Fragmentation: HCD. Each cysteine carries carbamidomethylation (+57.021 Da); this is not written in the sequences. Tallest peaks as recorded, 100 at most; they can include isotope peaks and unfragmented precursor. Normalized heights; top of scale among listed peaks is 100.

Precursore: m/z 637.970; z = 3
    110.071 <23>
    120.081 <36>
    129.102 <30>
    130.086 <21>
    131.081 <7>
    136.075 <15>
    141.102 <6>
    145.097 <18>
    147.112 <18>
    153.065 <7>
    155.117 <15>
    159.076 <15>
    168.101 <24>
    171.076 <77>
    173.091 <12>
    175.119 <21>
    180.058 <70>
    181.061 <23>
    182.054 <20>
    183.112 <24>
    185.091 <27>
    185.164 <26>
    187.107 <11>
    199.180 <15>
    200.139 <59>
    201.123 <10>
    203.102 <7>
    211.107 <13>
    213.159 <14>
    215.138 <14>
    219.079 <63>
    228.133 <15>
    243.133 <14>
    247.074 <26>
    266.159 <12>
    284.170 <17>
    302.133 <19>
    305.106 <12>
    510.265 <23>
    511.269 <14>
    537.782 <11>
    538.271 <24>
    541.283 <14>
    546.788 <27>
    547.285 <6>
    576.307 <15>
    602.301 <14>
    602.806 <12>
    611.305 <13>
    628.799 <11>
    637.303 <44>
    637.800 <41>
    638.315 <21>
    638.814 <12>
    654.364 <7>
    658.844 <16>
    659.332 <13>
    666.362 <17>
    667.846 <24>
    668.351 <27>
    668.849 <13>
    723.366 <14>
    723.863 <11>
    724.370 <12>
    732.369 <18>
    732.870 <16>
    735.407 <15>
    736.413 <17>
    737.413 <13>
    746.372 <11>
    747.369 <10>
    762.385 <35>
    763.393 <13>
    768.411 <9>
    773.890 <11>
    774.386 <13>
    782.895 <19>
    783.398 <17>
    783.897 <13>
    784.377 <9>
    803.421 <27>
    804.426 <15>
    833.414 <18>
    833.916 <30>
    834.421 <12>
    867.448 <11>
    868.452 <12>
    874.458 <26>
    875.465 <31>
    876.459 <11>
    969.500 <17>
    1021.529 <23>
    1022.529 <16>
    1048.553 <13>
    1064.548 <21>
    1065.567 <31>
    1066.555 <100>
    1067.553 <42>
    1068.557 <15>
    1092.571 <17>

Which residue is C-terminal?
K, lysine.

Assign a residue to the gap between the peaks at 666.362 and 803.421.
Subtraction gives 137.059, which matches the residue mass of histidine (H) (137.059).

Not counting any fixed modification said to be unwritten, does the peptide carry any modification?
No reportable modification.

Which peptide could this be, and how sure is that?
1) DMTTELEAFAHRPEHK (confident)

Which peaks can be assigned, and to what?
* 110.07 = H immonium
* 120.08 = F immonium
* 129.10 = y1-H2O+
* 130.09 = y1-NH3+
* 147.11 = y1+
* 219.08 = a2+
* 247.07 = b2+
* 266.16 = y2-H2O+
* 284.17 = y2+
* 510.27 = y4+
* 511.27 = y4+ 13C
* 537.78 = y9-H2O++
* 538.27 = y9-NH3++
* 546.79 = y9++
* 547.29 = y9++ 13C
* 602.30 = y10-H2O++
* 602.81 = y10-H2O++ 13C
* 611.31 = y10++
* 658.84 = y11-H2O++
* 659.33 = y11-NH3++
* 666.36 = y5+
* 667.85 = y11++
* 668.35 = y11++ 13C
* 668.85 = y11++ 13C2
* 723.37 = y12-H2O++
* 723.86 = y12-H2O++ 13C
* 724.37 = y12-H2O++ 13C2
* 732.37 = y12++
* 732.87 = y12++ 13C
* 773.89 = y13-H2O++
* 774.39 = y13-NH3++
* 782.90 = y13++
* 783.40 = y13++ 13C
* 783.90 = y13++ 13C2
* 803.42 = y6+
* 804.43 = y6+ 13C
* 833.41 = y14++
* 833.92 = y14++ 13C
* 834.42 = y14++ 13C2
* 874.46 = y7+
* 1021.53 = y8+
* 1022.53 = y8+ 13C
* 1092.57 = y9+

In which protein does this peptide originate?
Caspase-1 (CASP1, P29466), residues 210 to 225.

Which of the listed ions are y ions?
y1, y2, y4, y5, y6, y7, y8, y9, y10, y11, y12, y13 and y14.

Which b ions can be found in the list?
b2.